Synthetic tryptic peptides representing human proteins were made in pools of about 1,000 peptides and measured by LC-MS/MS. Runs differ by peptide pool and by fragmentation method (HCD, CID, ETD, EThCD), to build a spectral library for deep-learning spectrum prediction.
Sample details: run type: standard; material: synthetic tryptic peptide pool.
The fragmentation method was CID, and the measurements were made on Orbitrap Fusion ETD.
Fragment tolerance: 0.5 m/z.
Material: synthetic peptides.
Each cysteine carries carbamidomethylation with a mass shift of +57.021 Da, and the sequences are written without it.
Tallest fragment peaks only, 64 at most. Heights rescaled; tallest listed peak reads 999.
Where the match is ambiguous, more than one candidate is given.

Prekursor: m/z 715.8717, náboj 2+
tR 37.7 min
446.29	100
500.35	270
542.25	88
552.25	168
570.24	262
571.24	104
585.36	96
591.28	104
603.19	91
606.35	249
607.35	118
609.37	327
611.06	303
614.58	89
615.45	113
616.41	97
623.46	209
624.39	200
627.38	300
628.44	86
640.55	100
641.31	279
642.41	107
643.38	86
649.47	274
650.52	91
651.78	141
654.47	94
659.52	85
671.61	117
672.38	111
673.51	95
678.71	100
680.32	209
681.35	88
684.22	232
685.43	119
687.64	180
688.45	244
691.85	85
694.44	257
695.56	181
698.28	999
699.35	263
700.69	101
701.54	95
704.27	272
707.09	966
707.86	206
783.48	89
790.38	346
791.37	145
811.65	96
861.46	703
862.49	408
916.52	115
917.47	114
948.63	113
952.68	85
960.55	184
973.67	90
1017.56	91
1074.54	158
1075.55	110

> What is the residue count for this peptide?
Length: 15 residues.

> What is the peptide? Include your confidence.
- ALGDGGVAALCEGLK - 99%

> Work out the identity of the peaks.
446.29 (y4), 552.25 (b7-H2O), 570.24 (b7), 571.24 (b7 13C), 606.35 (y5), 607.35 (y5 13C), 641.31 (b8), 642.41 (b8 13C), 707.09 (precursor-H2O^2), 790.38 (y7), 791.37 (y7 13C), 861.46 (y8), 862.49 (y8 13C), 960.55 (y9), 1017.56 (y10), 1074.54 (y11), 1075.55 (y11 13C)

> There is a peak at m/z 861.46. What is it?
m/z 861.46 is assigned as y8, that is, the last 8 residues (AALCEGLK), charge 1+.

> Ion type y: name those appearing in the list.
y4, y5, y7, y8, y9, y10 and y11.